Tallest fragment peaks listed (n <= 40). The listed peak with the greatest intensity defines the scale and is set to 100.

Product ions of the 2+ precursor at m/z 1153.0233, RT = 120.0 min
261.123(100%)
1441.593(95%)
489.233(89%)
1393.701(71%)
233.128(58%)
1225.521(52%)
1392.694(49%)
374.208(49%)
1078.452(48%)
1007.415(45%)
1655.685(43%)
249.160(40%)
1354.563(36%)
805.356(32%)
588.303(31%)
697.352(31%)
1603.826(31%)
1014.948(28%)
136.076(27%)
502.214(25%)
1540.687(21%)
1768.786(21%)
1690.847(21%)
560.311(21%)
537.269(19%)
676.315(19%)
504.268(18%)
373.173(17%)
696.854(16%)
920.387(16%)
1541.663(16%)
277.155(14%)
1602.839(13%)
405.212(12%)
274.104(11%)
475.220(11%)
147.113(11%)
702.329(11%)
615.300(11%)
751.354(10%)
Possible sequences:
  YLPYIDVSEFASDEGDEEVK	99%
Chemical formula: C103H149N21O39; Calculated monoisotopic mass: 2304.0322 Da; Error: -0.0 ppm; Intensity explained: 70%; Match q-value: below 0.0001; Measured neutral mass: 2304.032 Da; Stretches of unproven order: Y1-L2, D6-V7, G15-D16, E17-V19
Identified fragments:
m/z 136.08: imm. Y
m/z 147.11: y1
m/z 233.13: int. PY-CO
m/z 249.16: a2
m/z 261.12: int. PY
m/z 274.10: int. ASD
m/z 277.16: b2
m/z 374.21: b3
m/z 489.23: int. PYID
m/z 504.27: y4
m/z 537.27: b4
m/z 588.30: int. PYIDV
m/z 676.32: y6
m/z 805.36: y7
m/z 920.39: y8
m/z 1007.42: y9
m/z 1014.95: y18(2+)
m/z 1078.45: y10
m/z 1225.52: y11
m/z 1354.56: y12
m/z 1441.59: y13
m/z 1655.69: y15
m/z 1768.79: y16

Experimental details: Peptides were generated by digestion with trypsin. How were the ions fragmented? By HCD.